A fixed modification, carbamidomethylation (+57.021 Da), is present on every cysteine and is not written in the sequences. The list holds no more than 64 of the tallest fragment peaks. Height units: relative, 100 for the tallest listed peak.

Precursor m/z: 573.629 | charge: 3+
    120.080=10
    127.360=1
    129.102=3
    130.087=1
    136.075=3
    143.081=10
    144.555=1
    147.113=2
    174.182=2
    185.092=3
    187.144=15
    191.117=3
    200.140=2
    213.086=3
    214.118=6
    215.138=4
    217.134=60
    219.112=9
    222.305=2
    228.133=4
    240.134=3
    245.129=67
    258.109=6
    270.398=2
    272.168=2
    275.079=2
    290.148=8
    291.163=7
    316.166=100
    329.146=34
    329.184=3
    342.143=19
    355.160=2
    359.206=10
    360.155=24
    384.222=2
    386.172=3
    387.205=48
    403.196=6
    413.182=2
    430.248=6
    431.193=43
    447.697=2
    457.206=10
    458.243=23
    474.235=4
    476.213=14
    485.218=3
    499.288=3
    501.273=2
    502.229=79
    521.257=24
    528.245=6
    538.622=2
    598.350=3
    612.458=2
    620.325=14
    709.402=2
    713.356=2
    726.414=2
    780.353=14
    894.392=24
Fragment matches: {"y_1-H2O": 129.102, "y_1-NH3": 130.087, "y_1": 147.113, "a_2": 187.144, "b_2": 215.138, "y_3": 291.163, "b_3": 329.184, "y_8^2+": 447.697, "b_5": 499.288, "y_5": 521.257, "b_6": 598.350, "y_6": 620.325, "b_8": 726.414, "y_7": 780.353, "y_8": 894.392}
Peptide matches:
  TLNLGVAGVNCVTESGK - 99%
Mods: only the fixed ones
Formula: C71H123N21O26S
Calculated mass: 1717.8669 Da
Matched intensity: 16%
Cleavages seen: 11 of 16
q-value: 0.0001
Protein: thioredoxin-disulfide reductase (NADPH) (LOC113504568, A0A7E5WPX5)
Location: 333-349
Species: Trichoplusia ni
Order not fixed by the main ion series: T1-L2, L4-G5, A7-G8, T13-E14, S15-G16

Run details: The study covers Spodoptera frugiperda and Trichoplusia ni. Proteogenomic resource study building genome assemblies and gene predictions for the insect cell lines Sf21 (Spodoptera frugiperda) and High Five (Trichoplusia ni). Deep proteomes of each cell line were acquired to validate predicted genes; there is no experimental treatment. Enzymatic digestion was performed using trypsin. Fragment m/z values are singly charged equivalents where a charge could be assigned, and as recorded otherwise.